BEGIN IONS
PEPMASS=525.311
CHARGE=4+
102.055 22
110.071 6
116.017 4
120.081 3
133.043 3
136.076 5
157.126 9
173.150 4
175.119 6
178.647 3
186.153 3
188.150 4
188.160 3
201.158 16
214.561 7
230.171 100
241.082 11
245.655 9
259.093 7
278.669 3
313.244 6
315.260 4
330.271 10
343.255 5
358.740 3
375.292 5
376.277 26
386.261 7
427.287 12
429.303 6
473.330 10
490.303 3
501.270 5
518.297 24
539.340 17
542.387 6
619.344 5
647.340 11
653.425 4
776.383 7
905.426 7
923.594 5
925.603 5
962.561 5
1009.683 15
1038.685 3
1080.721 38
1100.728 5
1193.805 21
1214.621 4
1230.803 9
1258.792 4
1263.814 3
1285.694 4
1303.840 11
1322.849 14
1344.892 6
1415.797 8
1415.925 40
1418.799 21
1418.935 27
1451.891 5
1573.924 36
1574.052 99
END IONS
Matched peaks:
376.277: y1
539.340: y2
1009.683: y4
1080.721: y5
1193.805: y6
1322.849: y7
1451.891: y8
518.297: b2
647.340: b3
776.383: b4
905.426: b5
501.270: b2-NH3
330.271: a1
490.303: a2
619.344: a3
542.387: int IAK(tmt)
102.055: imm E
133.043: imm C(cam)
136.076: imm Y
230.171: whole tag
Call: (tmt)-KC(cam)EEEIAK(tmt)LYK(tmt) (75%); else K(tmt)C(cam)EEEIAK(tmt)LYK(tmt) (20%)
The peaks do not settle the modification site.
Source protein: Kinesin-1 heavy chain (KIF5B, P33176)
Position in protein: 420-430
Precursor neutral mass: 2097.215 Da

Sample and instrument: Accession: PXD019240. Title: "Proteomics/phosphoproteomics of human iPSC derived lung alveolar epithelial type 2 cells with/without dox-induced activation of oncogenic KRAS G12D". The origin of the sample is Homo sapiens. Digest: trypsin. Data acquired on Q Exactive HF-X. Peaks come from MaxQuant's processed lists, in which most multiply charged fragments are given as 1+.